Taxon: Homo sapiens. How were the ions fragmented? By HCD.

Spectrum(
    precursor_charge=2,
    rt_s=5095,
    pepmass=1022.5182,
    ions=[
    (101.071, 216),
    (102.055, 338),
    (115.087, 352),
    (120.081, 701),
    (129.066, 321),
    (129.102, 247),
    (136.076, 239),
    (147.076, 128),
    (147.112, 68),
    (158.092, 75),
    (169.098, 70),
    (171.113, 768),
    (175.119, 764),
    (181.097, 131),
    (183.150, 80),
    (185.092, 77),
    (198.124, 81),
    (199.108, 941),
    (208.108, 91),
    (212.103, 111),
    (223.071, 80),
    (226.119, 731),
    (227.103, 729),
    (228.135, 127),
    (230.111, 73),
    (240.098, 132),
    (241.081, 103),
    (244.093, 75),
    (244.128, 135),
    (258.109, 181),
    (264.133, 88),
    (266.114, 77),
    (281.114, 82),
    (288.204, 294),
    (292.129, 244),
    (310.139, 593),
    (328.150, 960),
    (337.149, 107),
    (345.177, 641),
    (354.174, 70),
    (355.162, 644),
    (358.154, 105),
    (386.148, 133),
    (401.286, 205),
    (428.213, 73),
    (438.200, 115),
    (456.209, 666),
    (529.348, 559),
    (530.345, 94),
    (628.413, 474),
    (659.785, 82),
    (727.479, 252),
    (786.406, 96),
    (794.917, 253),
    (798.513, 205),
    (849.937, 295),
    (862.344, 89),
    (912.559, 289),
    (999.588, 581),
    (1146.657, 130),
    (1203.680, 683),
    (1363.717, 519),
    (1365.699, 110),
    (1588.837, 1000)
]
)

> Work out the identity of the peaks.
y1 +R 175.119
y2 +L 288.204
y3 +I 401.286
y4 +Q 529.348
y5 +V 628.413
y6 +V 727.479
y7 +A 798.513
y8 +N 912.559
y9 +S 999.588
y10 +F 1146.657
y11 +G 1203.680
y12 +C[Carbamidomethyl] 1363.717
y14 +PQ 1588.837
y14(2+) 794.917
b2 +TP 199.108
b3 +E 328.150
b4 +Q 456.209
y1-17 158.092
y14-17(2+) 786.406
y15-18(2+) 849.937
b2-18 181.097
b3-18 310.139
b4-18 438.200
a2 171.113
a4 428.213
internal-QP-28 198.124
internal-QP 226.119
internal-PE 227.103
internal-VQ 228.135
internal-EQ-28 230.111
internal-EQ-18 240.098
internal-EQ 258.109
internal-GFS 292.129
internal-PEQ-18 337.149
internal-QPQ 354.174
internal-PEQ 355.162
internal-PQC[Carbamidomethyl] 386.148
immonium Q 101.071
immonium E 102.055
immonium F 120.081

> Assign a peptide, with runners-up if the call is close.
1. TPEQPQC[Carbamidomethyl]GFSNAVVQILR (prob. 99%)